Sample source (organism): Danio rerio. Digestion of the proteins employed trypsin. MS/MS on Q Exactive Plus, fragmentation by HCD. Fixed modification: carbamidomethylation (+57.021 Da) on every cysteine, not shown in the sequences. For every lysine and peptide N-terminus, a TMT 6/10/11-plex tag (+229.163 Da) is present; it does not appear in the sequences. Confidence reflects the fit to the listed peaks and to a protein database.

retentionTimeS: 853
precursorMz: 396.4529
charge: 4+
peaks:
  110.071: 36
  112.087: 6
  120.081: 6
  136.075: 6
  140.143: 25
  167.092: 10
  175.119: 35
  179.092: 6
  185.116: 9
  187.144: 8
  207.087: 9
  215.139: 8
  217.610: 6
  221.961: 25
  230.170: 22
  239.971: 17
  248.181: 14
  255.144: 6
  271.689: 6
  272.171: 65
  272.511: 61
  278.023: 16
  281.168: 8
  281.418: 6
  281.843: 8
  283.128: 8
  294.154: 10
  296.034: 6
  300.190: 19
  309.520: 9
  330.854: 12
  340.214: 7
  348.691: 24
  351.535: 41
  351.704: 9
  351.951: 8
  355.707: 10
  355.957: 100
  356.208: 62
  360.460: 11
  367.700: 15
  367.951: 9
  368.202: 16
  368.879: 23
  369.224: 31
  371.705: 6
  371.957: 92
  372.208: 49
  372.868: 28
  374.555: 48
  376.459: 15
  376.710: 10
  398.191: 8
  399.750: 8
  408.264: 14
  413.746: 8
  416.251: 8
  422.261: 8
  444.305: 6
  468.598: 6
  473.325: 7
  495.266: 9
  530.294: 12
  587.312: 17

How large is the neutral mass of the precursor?
That works out to 1581.782 Da: (m/z − 1.00728) × 4.

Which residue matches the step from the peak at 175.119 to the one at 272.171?
The match is proline (P): gap 97.052, residue mass 97.053.

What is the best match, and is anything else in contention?
RRPGFM[Oxidation]GS[Phospho]PPR 99%

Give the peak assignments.
175.12 (y1); 272.17 (y2); 369.22 (y3); 185.12 (y3++); 271.69 (b2++); 422.26 (b5++); 281.84 (b5+++); 330.85 (b6+++); 255.14 (y2-NH3); 495.27 (y5-H3PO4); 340.21 (b4-NH3++); 413.75 (b5-NH3++); 371.96 (p-H3PO4++++); 112.09 (imm R-NH3); 120.08 (imm F); 230.17 (whole tag); 372.21 (p-H3PO4++++ isotope)

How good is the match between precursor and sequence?
Computed m/z 396.4523, giving +1.4 ppm error.